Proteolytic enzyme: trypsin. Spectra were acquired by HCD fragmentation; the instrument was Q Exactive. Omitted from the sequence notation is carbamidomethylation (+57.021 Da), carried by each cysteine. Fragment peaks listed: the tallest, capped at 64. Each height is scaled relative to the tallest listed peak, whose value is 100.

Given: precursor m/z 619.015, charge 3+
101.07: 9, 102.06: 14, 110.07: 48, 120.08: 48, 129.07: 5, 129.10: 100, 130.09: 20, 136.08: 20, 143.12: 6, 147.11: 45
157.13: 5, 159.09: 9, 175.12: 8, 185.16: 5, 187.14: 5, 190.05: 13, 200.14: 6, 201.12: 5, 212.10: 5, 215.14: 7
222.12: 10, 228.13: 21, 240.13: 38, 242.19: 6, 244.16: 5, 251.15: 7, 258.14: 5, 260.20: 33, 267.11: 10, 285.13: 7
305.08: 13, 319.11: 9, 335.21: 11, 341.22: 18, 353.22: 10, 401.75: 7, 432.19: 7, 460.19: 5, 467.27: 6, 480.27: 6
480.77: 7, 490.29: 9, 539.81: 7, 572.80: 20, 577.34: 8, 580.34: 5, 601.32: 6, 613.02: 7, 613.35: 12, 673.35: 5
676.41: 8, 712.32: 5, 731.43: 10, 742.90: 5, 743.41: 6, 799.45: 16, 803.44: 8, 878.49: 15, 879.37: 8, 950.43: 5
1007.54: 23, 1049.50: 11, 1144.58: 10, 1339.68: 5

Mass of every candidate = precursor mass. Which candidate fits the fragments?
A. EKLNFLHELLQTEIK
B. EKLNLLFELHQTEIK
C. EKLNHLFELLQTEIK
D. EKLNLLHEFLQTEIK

Option D. The counts of b and y ions that match are 7 for A, 8 for B, 7 for C and 11 for D.

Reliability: near certain
Peak identities: 101.07 = Q immonium, 102.06 = a1, 110.07 = H immonium, 120.08 = F immonium, 129.10 = y1-H2O, 130.09 = y1-NH3, 147.11 = y1, 200.14 = int(LN-CO), 228.13 = int(LN), 240.13 = b2-H2O, 242.19 = y2-H2O, 251.15 = int(LH), 258.14 = b2, 260.20 = y2, 267.11 = int(HE), 341.22 = int(LNL), 353.22 = b3-H2O, 467.27 = b4-H2O, 480.27 = b8-H2O++, 480.77 = b8-NH3++, 490.29 = y4, 572.80 = y9++, 580.34 = b5-H2O, 601.32 = y5-NH3, 613.02 = parent-H2O+++, 613.35 = parent-NH3+++, 731.43 = y6, 742.90 = y12++, 799.45 = y13++, 878.49 = y7, 1007.54 = y8, 1144.58 = y9